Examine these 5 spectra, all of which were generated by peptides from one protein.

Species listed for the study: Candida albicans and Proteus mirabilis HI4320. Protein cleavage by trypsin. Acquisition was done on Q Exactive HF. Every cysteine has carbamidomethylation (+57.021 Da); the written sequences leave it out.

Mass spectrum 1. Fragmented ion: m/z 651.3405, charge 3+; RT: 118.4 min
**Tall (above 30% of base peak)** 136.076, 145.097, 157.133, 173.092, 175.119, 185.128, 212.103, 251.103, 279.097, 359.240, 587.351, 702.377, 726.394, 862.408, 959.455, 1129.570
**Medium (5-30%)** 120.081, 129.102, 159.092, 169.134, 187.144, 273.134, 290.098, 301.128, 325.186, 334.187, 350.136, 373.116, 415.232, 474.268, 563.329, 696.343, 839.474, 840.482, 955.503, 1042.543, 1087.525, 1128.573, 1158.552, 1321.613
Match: AIIPVHYAGAPCDLDALR
Assignment confidence: 99%
Ion assignments: y1 (175.12) | y3 (359.24) | y4 (474.27) | y5 (587.35) | y6 (702.38) | y7 (862.41) | y8 (959.46) | y10 (1087.53) | y11 (1158.55) | y12 (1321.61) | b2 (185.13) | a2 (157.13) | int(HY-CO) (273.13) | int(HY) (301.13) | int(PVH) (334.19) | int(PCD) (373.12) | immonium Y (136.08)

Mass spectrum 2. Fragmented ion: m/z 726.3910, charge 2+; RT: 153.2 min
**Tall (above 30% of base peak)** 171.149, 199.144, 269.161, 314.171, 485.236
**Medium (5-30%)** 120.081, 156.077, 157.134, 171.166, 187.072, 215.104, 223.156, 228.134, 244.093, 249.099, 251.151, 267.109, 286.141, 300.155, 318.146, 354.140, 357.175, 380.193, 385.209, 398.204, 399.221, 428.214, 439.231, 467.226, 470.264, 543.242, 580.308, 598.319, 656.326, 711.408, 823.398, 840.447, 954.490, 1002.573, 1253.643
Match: VVDAINEILSEHI
Assignment confidence: 99%
Ion assignments: y2 (269.16) | y3 (398.20) | y4 (485.24) | y5 (598.32) | y6 (711.41) | y7 (840.45) | y8 (954.49) | y11 (1253.64) | b2 (199.14) | b3 (314.17) | b4 (385.21) | y2-H2O (251.15) | y3-H2O (380.19) | y4-H2O (467.23) | y5-H2O (580.31) | a2 (171.15) | int(DA) (187.07) | int(VD) (215.10) | int(IN) (228.13) | int(NE) (244.09) | int(EH-H2O) (249.10) | int(EH) (267.11) | int(VDA) (286.14) | int(DAI) (300.16) | int(SEH) (354.14) | int(INE) (357.18) | int(VDAI) (399.22) | int(AINE) (428.21) | int(INEI) (470.26)

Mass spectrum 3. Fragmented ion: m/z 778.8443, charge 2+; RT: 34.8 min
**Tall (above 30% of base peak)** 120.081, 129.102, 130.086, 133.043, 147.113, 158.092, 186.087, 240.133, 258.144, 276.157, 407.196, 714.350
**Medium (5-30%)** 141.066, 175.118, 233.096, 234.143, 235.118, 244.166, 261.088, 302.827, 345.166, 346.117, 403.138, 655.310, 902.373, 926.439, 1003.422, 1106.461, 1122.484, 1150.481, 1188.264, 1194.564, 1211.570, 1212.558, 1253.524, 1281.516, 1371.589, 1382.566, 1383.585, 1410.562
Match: NACGIDRDTFMEK
Assignment confidence: 99%
Ion assignments: y1 (147.11) | y2 (276.16) | y3 (407.20) | y5 (655.31) | y7 (926.44) | y10 (1211.57) | y11 (1371.59) | b2 (186.09) | b3 (346.12) | b4 (403.14) | b8 (902.37) | b9 (1003.42) | b10 (1150.48) | b11 (1281.52) | b12 (1410.56) | y1-H2O (129.10) | y1-NH3 (130.09) | y2-H2O (258.14) | a2 (158.09) | int(ME-CO) (233.10) | int(ME) (261.09) | immonium F (120.08) | immonium C(cam) (133.04)

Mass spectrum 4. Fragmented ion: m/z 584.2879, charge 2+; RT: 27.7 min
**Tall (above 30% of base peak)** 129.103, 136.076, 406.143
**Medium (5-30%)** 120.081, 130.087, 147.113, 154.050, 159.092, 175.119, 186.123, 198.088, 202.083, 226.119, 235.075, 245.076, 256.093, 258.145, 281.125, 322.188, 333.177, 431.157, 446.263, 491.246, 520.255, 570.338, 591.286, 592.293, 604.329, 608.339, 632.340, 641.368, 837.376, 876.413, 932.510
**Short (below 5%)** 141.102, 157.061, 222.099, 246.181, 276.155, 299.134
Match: YKDEWIGEK
Assignment confidence: 99%
Ion assignments: y1 (147.11) | y2 (276.16) | y3 (333.18) | y4 (446.26) | y5 (632.34) | y7 (876.41) | y1-H2O (129.10) | y1-NH3 (130.09) | y2-H2O (258.15) | int(DEW) (431.16) | immonium Y (136.08) | immonium W (159.09)

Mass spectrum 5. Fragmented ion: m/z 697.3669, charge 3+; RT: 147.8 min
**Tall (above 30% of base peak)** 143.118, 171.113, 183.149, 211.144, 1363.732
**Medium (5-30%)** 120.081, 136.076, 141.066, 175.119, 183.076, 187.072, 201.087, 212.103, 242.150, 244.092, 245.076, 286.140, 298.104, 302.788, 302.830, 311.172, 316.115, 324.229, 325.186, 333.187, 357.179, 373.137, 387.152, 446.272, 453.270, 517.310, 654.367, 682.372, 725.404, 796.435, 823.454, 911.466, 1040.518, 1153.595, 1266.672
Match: AVADEAGIPLIEDAAHAIGTR
Assignment confidence: 99%
Ion assignments: y1 (175.12) | y3 (333.19) | y4 (446.27) | y5 (517.31) | y6 (654.37) | y7 (725.40) | y8 (796.44) | y9 (911.47) | y10 (1040.52) | y11 (1153.60) | y12 (1266.67) | y13 (1363.73) | y13²⁺ (682.37) | b2 (171.11) | b3 (242.15) | b4 (357.18) | a2 (143.12) | int(EA-H2O) (183.08) | int(IP-CO) (183.15) | int(AD) (187.07) | int(EA) (201.09) | int(IP) (211.14) | int(DE) (245.08) | int(VAD) (286.14) | int(ADE-H2O) (298.10) | int(ADE) (316.12) | int(IPL) (324.23) | int(DEAG) (373.14) | int(ADEA) (387.15) | int(PLIE) (453.27)

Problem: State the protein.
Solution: UDP-4-amino-4-deoxy-L-arabinose--oxoglutarate aminotransferase (arnB, B4ETL5, Proteus mirabilis).

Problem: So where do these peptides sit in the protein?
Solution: AIIPVHYAGAPCDLDALR (124-141), AVADEAGIPLIEDAAHAIGTR (142-162), YKDEWIGEK (163-171), NACGIDRDTFMEK (300-312), VVDAINEILSEHI (369-381).

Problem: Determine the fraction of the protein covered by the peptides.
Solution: covered=74; length=381 residues; coverage=19%